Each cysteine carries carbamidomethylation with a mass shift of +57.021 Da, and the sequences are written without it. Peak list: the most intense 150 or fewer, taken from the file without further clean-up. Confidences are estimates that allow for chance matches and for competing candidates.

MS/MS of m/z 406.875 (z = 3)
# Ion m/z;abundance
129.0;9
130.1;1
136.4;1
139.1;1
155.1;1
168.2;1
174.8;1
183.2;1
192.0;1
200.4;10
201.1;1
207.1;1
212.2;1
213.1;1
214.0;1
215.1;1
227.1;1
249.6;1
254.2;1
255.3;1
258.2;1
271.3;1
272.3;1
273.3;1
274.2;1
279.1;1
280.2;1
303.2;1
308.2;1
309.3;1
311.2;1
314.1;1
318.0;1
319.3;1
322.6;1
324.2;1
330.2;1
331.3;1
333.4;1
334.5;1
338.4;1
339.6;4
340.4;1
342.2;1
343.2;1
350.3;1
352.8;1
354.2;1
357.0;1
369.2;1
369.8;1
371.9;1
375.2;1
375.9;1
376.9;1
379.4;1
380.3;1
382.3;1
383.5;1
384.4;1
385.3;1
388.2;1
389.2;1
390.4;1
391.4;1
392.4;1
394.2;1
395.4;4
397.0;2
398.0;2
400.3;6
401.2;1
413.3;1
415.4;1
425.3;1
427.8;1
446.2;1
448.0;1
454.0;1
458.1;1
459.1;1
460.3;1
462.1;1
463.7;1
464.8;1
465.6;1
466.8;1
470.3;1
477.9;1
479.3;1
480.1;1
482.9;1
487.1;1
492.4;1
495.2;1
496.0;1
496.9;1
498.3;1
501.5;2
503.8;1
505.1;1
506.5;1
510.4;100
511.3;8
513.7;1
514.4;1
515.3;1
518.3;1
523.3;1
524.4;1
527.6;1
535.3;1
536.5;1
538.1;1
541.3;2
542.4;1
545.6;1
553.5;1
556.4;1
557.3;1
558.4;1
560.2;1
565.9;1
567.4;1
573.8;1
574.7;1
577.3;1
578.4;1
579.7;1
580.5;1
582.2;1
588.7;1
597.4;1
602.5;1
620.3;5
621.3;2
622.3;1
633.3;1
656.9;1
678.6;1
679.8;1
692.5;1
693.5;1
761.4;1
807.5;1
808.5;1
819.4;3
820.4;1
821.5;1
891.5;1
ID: AKPDEYDPRK (75%)
Ions assigned: y3+ at 400.3; y5++ at 339.6; y8++ at 510.4; b2+ at 200.4; b7+ at 819.4; y1-H2O+ at 129.0; y3+ isotope at 401.2; b7+ isotope at 820.4

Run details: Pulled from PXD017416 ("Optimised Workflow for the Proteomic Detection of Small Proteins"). Material from Bacillus subtilis subsp. subtilis str. 168 was analysed. Sample conditions: strain: 168 trp+; material: cells (intracellular proteins); extract: Lys-C digest; method: LTQ Orbitrap Elite, CID. The spectra were recorded with CID fragmentation. Fragment masses are of low resolution, good to about 0.5 m/z.